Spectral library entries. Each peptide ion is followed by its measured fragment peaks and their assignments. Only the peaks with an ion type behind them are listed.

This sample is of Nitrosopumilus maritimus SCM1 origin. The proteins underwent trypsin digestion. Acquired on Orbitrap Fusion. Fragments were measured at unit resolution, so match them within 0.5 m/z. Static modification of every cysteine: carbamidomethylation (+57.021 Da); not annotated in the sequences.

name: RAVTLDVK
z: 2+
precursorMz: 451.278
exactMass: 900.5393
peak_mz: [656.45, 246.23, 657.41, 147.15, 129.20, 755.51, 639.39, 541.44, 428.31, 756.48, 327.29]
RelativeIntensity: [100, 49, 37, 37, 34, 10, 7, 5, 5, 4, 4]
annotation: ["b6", "y2", "b6 13C", "y1", "a1", "b7", "b6-NH3", "b5", "b4", "b7 13C", "b3"]
Confidence: 0.98

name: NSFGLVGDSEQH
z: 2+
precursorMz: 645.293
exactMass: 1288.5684
peak_mz: [672.28, 771.40, 941.49, 120.07, 772.37, 942.42, 673.30, 406.18, 202.04, 349.17, 156.06, 500.27, 389.23, 1088.61, 331.20, 284.15, 884.44, 388.18, 502.24, 519.36, 885.55, 267.13, 266.12, 615.35, 491.31, 407.16, 753.41, 600.46, 636.45, 923.54, 413.27, 350.16]
RelativeIntensity: [100, 73, 50, 37, 36, 34, 34, 27, 26, 26, 25, 23, 21, 19, 16, 14, 14, 13, 11, 10, 10, 9, 9, 9, 8, 8, 8, 7, 7, 6, 6, 5]
annotation: ["y6", "y7", "y9", "immonium F", "y7 13C", "y9 13C", "y6 13C", "b4", "b2", "b3", "y1", "y4", "b4-NH3", "y10", "b3-H2O", "y2", "y8", "b4-H2O", "b5-NH3", "b5", "y8 13C", "y2-NH3", "y2-H2O", "y5", "a5", "b4 13C", "y7-H2O", "b6-H2O", "parent-H2O++", "y9-H2O", "y3", "b3 13C"]
Confidence: 0.99

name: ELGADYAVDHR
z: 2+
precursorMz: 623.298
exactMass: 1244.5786
peak_mz: [312.20, 215.17, 1003.49, 875.45, 597.36, 760.42, 614.30, 502.22, 526.34, 427.25, 876.43, 468.24, 225.14, 761.41, 598.34, 946.45, 175.13, 243.12, 631.23, 300.19, 380.71, 353.14, 558.82, 282.18, 438.21, 527.32, 136.04, 702.37, 473.74, 632.36, 947.56, 858.39, 428.33, 469.25, 294.18, 371.24, 986.46, 508.35, 985.45, 580.26, 649.29, 343.23, 720.24, 299.15]
RelativeIntensity: [100, 78, 62, 53, 51, 49, 40, 31, 29, 27, 24, 22, 22, 18, 16, 13, 13, 11, 10, 10, 10, 10, 8, 8, 8, 6, 6, 6, 5, 5, 5, 4, 4, 4, 4, 3, 3, 3, 3, 3, 2, 2, 2, 2]
annotation: ["y2", "a2", "y9", "y7", "y5", "y6", "parent-H2O++", "y9++", "y4", "y3", "y7 13C", "b5-H2O", "b2-H2O", "y6 13C", "y5 13C", "y8", "y1", "b2", "b6-H2O", "b3", "y6++", "b4-H2O", "y10++", "b3-H2O", "y7++", "y4 13C", "immonium Y", "b7-H2O", "y8++", "b6-H2O 13C", "y8 13C", "y7-NH3", "y3 13C", "b5-H2O 13C", "y2-H2O", "b4", "y9-NH3", "y4-H2O", "y9-H2O", "y5-NH3", "b6", "a4", "b7", "y5++"]
Confidence: 0.99

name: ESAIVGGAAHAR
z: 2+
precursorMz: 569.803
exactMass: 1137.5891
peak_mz: [639.42, 738.45, 739.43, 288.20, 640.39, 270.18, 383.26, 582.41, 401.31, 373.26, 851.51, 217.13, 369.73, 560.87, 852.55, 454.31, 199.12, 175.18, 583.38, 189.13, 157.16, 922.55, 622.38, 525.36, 426.31, 402.23, 461.85, 110.08, 721.48, 482.30, 246.19, 923.63, 500.34, 472.31, 557.43, 526.38]
RelativeIntensity: [100, 89, 34, 34, 29, 24, 17, 14, 14, 12, 12, 11, 9, 9, 7, 7, 6, 6, 5, 5, 5, 5, 5, 4, 4, 3, 3, 3, 3, 3, 3, 3, 2, 2, 2, 2]
annotation: ["y7", "y8", "y8 13C", "b3", "y7 13C", "b3-H2O", "y3 or b4-H2O", "y6", "b4", "a4", "y9", "b2", "y8++", "parent-H2O++", "y9 13C", "y4", "b2-H2O", "y1", "y6 13C", "a2", "y1-H2O", "y10", "y7-NH3", "y5", "y9++", "b4 13C", "y10++", "immonium H", "y8-NH3", "b5-H2O", "y2", "y10 13C", "b5", "a5", "b6", "y5 13C"]
Confidence: 0.99

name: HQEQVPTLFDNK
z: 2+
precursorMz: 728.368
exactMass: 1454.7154
peak_mz: [834.50, 622.37, 266.11, 261.21, 249.15, 523.34, 933.55, 1190.64, 129.12, 1191.69, 376.20, 623.39, 147.15, 594.35, 1195.64, 1318.73, 934.55, 1196.62, 1080.61, 395.24, 244.19, 817.45, 636.37, 1061.64, 524.34, 605.40, 604.37, 816.46, 820.53, 1301.70, 248.12, 1319.76]
RelativeIntensity: [100, 89, 67, 56, 55, 54, 47, 42, 39, 37, 33, 27, 27, 25, 23, 20, 20, 19, 19, 19, 18, 18, 17, 15, 14, 13, 12, 12, 12, 12, 11, 10]
annotation: ["y7", "b5", "b2", "y2", "b2-NH3", "y4", "y8", "y10", "y1-H2O", "y10 13C", "y3", "b5 13C", "y1", "a5", "b10", "y11", "y8 13C", "b10 13C", "b9", "b3", "y2-NH3", "y7-NH3", "y5", "y9", "y4 13C", "b5-NH3", "b5-H2O", "y7-H2O", "b7", "y11-NH3", "b2-H2O", "y11 13C"]
Confidence: 0.99